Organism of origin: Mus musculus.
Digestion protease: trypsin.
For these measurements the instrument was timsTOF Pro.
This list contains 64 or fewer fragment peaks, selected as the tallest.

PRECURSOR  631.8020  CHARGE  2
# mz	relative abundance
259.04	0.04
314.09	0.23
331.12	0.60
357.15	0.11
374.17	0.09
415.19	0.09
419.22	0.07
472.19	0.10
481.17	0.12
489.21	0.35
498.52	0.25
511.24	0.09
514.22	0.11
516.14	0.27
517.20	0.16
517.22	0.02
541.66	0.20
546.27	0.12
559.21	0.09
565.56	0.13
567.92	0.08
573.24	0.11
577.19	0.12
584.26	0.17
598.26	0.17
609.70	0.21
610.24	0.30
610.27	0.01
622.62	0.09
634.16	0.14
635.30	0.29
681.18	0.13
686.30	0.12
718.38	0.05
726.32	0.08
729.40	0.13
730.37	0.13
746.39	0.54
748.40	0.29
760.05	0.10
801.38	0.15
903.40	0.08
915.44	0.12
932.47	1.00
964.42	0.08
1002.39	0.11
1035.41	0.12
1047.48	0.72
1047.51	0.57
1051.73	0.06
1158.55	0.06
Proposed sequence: SQDWISQGWR - 90%
Chemical formula: C56H79N17O17
Calculated mass: 1261.5840 Da
Mass error: +4.3 ppm
Intensity explained: 39%
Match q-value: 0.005
Source protein: Membrane-spanning 4-domains, subfamily A, member 14 (Ms4a14, A0A087WSD2)
Residues: 1050-1059
Organism: Mus musculus
Observed mass: 1261.589 Da
Ion assignments: y4+ (546.27), y6+ (746.39), y7+ (932.47), y8+ (1047.51), b3+ (331.12), b4+ (517.20), y7-NH3+ (915.44), b3-NH3+ (314.09), a4+ (489.21), internal DWI (415.19)